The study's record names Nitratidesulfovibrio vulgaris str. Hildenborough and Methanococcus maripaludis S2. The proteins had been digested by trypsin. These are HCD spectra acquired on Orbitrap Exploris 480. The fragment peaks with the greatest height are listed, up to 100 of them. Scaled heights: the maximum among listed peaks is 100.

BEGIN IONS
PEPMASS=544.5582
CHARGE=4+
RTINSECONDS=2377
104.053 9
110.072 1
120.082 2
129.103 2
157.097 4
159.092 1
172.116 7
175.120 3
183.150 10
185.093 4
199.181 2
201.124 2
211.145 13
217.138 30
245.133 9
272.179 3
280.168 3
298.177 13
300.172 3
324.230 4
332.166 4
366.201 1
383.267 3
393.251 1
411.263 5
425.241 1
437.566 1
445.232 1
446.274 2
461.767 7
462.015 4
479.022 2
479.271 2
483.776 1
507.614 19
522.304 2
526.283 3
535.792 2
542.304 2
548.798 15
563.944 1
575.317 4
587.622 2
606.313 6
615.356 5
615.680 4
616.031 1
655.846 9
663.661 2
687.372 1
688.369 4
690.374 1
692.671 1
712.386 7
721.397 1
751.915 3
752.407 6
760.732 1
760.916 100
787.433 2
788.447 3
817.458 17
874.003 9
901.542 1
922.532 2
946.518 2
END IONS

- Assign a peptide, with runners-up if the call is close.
  MLSPLLPLVDHLRDEGITR (confidence 99%)

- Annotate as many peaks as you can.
  175.120	y1
446.274	y4
575.317	y5
548.798	y9++
366.201	y9+++
606.313	y10++
655.846	y11++
437.566	y11+++
712.386	y12++
760.916	y13++
507.614	y13+++
817.458	y14++
874.003	y15++
922.532	y16++
615.356	y16+++
461.767	y16++++
245.133	b2
332.166	b3
542.304	b5
751.915	y13-H2O++
752.407	y13-NH3++
217.138	a2
157.097	int. SP-CO
183.150	int. PL-CO
185.093	int. SP
201.124	int. LS
211.145	int. PL
280.168	int. LSP-H2O
298.177	int. LSP
324.230	int. PLL
411.263	int. LSPL
425.241	int. PLVD
104.053	imm M
110.072	imm H
462.015	y16++++ iso1